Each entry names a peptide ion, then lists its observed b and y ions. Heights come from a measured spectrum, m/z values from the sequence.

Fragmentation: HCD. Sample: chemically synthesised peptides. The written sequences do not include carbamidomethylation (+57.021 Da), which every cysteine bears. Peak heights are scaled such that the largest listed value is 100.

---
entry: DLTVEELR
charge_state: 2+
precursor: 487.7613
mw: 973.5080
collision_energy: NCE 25
mass: [175.119,229.118,288.203,323.182,330.166,373.706,417.246,429.234,430.248,546.288,645.357,746.404]
height: [3.0,38.0,8.0,2.0,19.0,17.0,9.0,2.0,2.0,63.0,50.0,100.0]
assignment: ["y1","b2","y2","y5^2","b3","y6^2","y3","b4","y7^2","y4","y5","y6"]

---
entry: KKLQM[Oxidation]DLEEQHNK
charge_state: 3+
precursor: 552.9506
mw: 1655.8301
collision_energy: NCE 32
mass: [129.102,147.113,257.197,261.156,263.640,328.162,370.281,380.705,392.683,398.215,437.247,449.225,498.340,501.768,506.738,526.273,566.289,580.256,630.319,644.285,645.375,655.316,698.848,700.827,755.870,760.402,764.875,784.358,873.486,897.442,1002.529,1012.469,1131.571,1159.505,1259.630]
height: [74.0,14.0,14.0,49.0,4.0,8.0,7.0,43.0,10.0,40.0,18.0,45.0,7.0,10.0,2.0,56.0,5.0,10.0,7.0,9.0,5.0,80.0,12.0,39.0,23.0,36.0,70.0,100.0,8.0,25.0,6.0,15.0,7.0,6.0,6.0]
assignment: ["b2^2","y1","b2","y2","y4^2","y5^2","b3","b6^2","y6^2","y3","b7^2","y7^2","b4","b8^2","y8^2","y4","b9^2","y9^2","b10^2","y10^2","b5","y5","b11^2","y11^2","b12^2","b6","y12^2","y6","b7","y7","b8","y8","b9","y9","b10"]

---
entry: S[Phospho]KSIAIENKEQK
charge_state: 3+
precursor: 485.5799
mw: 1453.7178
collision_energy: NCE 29
mass: [147.113,275.171,323.680,388.201,404.214,444.743,480.261,496.217,532.309,536.803,567.254,580.320,646.352,775.394,888.479,959.516]
height: [26.0,16.0,44.0,5.0,17.0,20.0,44.0,7.0,15.0,39.0,6.0,100.0,44.0,61.0,21.0,22.0]
assignment: ["y1","y2","y5^2","y6^2","y3","y7^2","y8^2","b4","y4","y9^2","b5","y10^2","y5","y6","y7","y8"]

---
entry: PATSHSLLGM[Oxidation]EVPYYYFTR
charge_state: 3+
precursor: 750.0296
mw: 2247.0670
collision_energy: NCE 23
mass: [169.097,404.222,423.235,432.732,505.243,506.250,554.777,570.771,586.298,620.306,668.832,694.352,749.362,750.364,807.436,831.895,864.457,912.425,913.427,1009.478,1011.493,1108.546,1140.535,1237.589,1239.604]
height: [1.0,1.0,2.0,1.0,45.0,13.0,3.0,77.0,4.0,72.0,2.0,4.0,11.0,64.0,7.0,1.0,2.0,4.0,2.0,100.0,10.0,3.0,6.0,2.0,13.0]
assignment: ["b2","b8^2","y3","b9^2","y7^2","b10^2","y8^2","b11^2","y4","b12^2","b13^2","b7","y5","b14^2","b8","b15^2","b9","y6","b16^2","y7","b10","y8","b11","y9","b12"]